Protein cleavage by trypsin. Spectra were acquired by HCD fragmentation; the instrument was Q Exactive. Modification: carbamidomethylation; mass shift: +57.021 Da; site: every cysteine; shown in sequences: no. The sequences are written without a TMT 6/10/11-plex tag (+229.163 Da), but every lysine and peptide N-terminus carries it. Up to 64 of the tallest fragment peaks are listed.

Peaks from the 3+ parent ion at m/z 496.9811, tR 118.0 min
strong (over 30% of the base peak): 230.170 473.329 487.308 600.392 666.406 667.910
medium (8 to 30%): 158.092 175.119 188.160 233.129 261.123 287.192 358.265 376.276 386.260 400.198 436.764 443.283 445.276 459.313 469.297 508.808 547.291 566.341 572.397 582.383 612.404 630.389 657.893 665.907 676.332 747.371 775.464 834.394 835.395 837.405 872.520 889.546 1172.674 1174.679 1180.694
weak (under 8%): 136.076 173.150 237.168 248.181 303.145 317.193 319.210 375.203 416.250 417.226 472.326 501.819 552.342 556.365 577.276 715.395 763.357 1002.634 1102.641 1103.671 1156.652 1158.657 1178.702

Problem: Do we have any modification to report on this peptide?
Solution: No reportable modification.

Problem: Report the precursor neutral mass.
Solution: From (m/z − 1.00728) × 3 we get 1487.921 Da.

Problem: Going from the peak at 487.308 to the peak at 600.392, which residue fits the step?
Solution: The spacing comes out at 113.084. That corresponds to leucine or isoleucine (L/I), residue mass 113.084.

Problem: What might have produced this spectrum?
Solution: GVTIPYRPK, secure

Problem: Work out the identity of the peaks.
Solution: imm. Y (136.076) | tag ion (230.170) | int(PY-CO) (233.129) | y2^2 (237.168) | int(PY) (261.123) | b1 (287.192) | a2 (358.265) | y1 (376.276) | b2 (386.260) | int(PYR) (417.226) | y5-NH3^2 (436.764) | y5^2 (445.276) | a3 (459.313) | b3-H2O (469.297) | y2 (473.329) | b3 (487.308) | y6^2 (501.819) | b7^2 (508.808) | y7^2 (552.342) | a4 (572.397) | b4-H2O (582.383) | b4 (600.392) | y3-NH3 (612.404) | y4-NH3 (775.464) | y5-NH3 (872.520) | y5 (889.546) | y6 (1002.634) | y7 (1103.671)

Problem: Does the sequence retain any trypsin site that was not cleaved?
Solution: No missed sites.

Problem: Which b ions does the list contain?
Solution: b1, b2, b3, b4 and b7.

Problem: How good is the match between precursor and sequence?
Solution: A theoretical m/z of 496.9816 puts the error at -1.0 ppm.